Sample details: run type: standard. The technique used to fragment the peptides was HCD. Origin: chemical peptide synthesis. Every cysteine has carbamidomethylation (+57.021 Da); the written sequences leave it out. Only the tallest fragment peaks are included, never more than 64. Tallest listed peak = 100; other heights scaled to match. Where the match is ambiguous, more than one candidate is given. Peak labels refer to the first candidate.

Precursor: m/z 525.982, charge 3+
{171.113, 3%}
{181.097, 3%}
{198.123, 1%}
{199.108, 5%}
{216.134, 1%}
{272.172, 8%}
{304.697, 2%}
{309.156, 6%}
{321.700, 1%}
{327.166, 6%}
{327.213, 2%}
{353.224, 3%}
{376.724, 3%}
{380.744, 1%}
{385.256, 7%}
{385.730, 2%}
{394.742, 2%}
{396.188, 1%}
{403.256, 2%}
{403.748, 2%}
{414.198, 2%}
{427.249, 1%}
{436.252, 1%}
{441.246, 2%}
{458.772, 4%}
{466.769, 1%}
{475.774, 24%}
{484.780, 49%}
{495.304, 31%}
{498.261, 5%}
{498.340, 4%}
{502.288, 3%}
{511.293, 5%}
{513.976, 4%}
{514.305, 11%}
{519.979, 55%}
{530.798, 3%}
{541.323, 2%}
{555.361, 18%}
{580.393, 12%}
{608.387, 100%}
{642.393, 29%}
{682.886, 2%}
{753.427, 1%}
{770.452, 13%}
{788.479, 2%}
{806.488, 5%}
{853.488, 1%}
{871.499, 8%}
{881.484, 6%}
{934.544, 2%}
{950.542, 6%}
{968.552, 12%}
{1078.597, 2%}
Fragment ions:
y_2 272.17
y_3 385.26
y_4 498.34
y_5 555.36
y_6 642.39
y_6++ 321.70
y_7 770.45
y_7++ 385.73
y_8 871.50
y_8++ 436.25
y_9 968.55
y_9++ 484.78
y_10++ 541.32
b_3 327.21
b_5 495.30
b_6 608.39
b_6++ 304.70
b_7++ 353.22
b_8 806.49
b_8++ 403.75
b_9 934.54
b_10++ 511.29
b_11 1078.60
y_7-NH3 753.43
y_7-H2O++ 376.72
y_8-H2O 853.49
y_8-H2O++ 427.25
y_9-H2O 950.54
y_9-H2O++ 475.77
b_8-H2O 788.48
b_8-H2O++ 394.74
b_9-H2O++ 458.77
b_10-H2O++ 502.29
b_11-H2O++ 530.80
a_6 580.39
precursor-H2O+++ 519.98
internal GL 171.11
internal PT-H2O 181.10
internal PT 199.11
internal PTQ-H2O 309.16
internal PTQ 327.17
internal PTQS 414.20
Peptide: RGLPALPTQSGLLPR
ID confidence: almost certain
Also possible: none in contention
Molecular formula: C70H122N22O19
Calculated monoisotopic mass: 1574.9257 Da